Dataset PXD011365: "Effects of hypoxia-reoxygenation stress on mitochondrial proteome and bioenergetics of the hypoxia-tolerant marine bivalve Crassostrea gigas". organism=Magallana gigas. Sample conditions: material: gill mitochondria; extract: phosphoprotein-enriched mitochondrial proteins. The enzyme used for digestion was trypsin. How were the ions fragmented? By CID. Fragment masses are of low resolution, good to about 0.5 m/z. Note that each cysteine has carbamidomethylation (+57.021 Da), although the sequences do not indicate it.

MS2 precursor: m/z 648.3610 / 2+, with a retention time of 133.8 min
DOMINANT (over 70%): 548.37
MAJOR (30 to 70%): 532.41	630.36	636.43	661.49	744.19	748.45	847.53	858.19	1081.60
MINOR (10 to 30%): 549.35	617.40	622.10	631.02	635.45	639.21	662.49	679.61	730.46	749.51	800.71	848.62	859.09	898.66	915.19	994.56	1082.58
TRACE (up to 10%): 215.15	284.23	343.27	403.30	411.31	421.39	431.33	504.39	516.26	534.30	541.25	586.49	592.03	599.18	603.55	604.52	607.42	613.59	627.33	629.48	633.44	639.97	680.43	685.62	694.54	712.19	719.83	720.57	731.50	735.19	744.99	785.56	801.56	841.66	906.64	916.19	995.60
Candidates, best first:
1) ITSFWLPYIR (secure, 99%)
Precursor mass error: +0.0 ppm
Explained intensity: 52%
Order not fixed by the main ion series: P7-R10
Assigned peaks: {"y4": 548.37, "y5": 661.49, "y6": 847.53, "y7": 994.56, "y8": 1081.60, "y9(2+)": 592.03, "b2": 215.15, "b5": 635.45, "b6": 748.45, "b3-H2O": 284.23, "b4-H2O": 431.33, "b5-H2O": 617.40, "b6-H2O": 730.46, "a4": 421.39, "a5": 607.42, "p-H2O(2+)": 639.21, "y4 13C": 549.35, "y5 13C": 662.49, "b6-H2O 13C": 731.50, "b6 13C": 749.51, "y6 13C": 848.62, "y7 13C": 995.60, "y8 13C": 1082.58}